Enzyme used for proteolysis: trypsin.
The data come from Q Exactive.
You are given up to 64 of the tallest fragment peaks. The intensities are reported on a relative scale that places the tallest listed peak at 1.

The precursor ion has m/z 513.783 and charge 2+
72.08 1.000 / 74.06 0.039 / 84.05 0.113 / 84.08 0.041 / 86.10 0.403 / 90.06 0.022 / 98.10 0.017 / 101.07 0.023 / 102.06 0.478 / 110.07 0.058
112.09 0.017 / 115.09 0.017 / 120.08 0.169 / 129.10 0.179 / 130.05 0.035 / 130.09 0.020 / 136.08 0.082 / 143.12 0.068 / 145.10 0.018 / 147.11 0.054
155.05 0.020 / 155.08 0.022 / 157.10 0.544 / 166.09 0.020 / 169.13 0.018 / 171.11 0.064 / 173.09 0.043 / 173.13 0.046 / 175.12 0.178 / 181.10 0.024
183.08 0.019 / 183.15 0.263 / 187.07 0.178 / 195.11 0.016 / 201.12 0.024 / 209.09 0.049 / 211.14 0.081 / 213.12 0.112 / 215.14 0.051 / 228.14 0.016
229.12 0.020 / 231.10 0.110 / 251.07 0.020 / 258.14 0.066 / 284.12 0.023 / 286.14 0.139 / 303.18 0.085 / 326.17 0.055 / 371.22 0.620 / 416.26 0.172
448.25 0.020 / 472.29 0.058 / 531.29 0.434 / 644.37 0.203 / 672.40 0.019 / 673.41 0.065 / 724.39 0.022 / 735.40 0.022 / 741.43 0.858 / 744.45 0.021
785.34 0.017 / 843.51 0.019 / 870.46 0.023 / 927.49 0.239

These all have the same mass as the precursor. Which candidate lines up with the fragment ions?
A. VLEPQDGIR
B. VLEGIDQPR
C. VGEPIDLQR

Answer: C
Matched b and y fragment ions: 2 for A, 2 for B and 11 for C.

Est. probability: 99%
Fragment matches:
* 175.12 = y1
* 303.18 = y2
* 416.26 = y3
* 531.29 = y4
* 644.37 = y5
* 741.43 = y6
* 371.22 = y6^2
* 870.46 = y7
* 927.49 = y8
* 157.10 = b2
* 286.14 = b3
* 129.10 = a2
* 258.14 = a3
* 183.15 = int. PI-28
* 187.07 = int. GE
* 201.12 = int. ID-28
* 211.14 = int. PI
* 229.12 = int. ID
* 284.12 = int. GEP
* 326.17 = int. PID
* 72.08 = V immonium
* 84.05 = E-18 immonium
* 86.10 = L/I immonium
* 101.07 = Q immonium
* 102.06 = E immonium
* 112.09 = R-17 immonium